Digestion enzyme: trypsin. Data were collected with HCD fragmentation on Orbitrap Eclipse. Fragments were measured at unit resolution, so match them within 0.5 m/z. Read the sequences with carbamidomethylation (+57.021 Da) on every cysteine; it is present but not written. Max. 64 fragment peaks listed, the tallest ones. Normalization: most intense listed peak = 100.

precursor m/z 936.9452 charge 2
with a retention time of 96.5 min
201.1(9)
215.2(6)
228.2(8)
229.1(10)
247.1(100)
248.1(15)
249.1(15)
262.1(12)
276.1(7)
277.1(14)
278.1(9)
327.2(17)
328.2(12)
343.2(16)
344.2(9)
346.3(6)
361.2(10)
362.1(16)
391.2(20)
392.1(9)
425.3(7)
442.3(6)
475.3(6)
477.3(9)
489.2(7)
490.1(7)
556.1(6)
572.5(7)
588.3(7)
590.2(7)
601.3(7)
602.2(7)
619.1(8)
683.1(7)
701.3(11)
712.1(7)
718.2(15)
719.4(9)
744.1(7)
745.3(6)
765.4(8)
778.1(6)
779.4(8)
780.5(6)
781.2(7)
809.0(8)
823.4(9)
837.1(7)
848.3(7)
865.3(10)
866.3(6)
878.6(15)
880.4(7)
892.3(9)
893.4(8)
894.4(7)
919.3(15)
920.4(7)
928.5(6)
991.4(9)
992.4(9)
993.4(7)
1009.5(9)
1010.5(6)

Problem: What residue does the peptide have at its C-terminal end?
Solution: Residue: methionine (M).

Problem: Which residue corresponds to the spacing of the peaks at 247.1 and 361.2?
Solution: The spacing of 114.1 matches asparagine (N), whose residue mass is 114.0.

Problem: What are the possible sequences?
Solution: LYNLDVFQYELNNPM (very high)

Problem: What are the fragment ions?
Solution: 247.1 = y(2), 361.2 = y(3), 475.3 = y(4), 588.3 = y(5), 880.4 = y(7), 277.1 = b(2), 391.2 = b(3), 718.2 = b(6), 865.3 = b(7), 343.2 = y(3)-H2O, 991.4 = y(8)-NH3, 601.3 = b(5)-H2O, 602.2 = b(5)-NH3, 701.3 = b(6)-NH3, 848.3 = b(7)-NH3, 249.1 = a(2), 866.3 = b(7) 13C